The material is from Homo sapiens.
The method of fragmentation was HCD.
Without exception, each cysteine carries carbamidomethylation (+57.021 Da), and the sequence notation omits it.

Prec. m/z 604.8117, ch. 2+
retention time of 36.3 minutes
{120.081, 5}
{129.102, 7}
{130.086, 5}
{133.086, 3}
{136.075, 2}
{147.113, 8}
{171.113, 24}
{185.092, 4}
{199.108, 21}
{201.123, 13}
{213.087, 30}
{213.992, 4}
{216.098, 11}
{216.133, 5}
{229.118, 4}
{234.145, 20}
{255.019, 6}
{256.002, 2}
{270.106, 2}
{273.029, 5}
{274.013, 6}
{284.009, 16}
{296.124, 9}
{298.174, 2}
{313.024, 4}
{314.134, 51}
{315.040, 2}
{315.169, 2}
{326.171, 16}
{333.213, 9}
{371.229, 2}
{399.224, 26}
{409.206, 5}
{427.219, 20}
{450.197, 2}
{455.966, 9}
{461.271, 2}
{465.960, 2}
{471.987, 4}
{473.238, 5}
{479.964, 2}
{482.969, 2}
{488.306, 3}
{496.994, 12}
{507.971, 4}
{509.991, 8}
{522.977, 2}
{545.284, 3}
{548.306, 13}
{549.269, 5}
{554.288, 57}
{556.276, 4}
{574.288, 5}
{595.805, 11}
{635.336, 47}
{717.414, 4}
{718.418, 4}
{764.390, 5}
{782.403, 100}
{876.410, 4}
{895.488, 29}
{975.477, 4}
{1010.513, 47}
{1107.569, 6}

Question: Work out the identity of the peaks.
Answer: Imm-F 120.081 | y1-18 129.102 | y1-17 130.086 | y1 147.113 | a2 171.113 | int(PD-28) 185.092 | b2 199.108 | int(DI-28) 201.123 | int(PD) 213.087 | int(SQ) 216.098 | y2-18 216.133 | int(DI) 229.118 | y2 234.145 | b3-18 296.124 | b3 314.134 | int(SQV) 315.169 | int(PDI) 326.171 | y3 333.213 | a4 399.224 | b4-18 409.206 | b4 427.219 | int(FSSQ) 450.197 | y4 461.271 | int(PDIF) 473.238 | y10-18^2+ 545.284 | y5 548.306 | y10^2+ 554.288 | b5-18 556.276 | b5 574.288 | prec-18^2+ 595.805 | y6 635.336 | y7-18 764.390 | y7 782.403 | b8 876.410 | y8 895.488 | b9 975.477 | y9 1010.513 | y10 1107.569

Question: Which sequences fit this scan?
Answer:
#1 TPDIFSSQVSK 0.99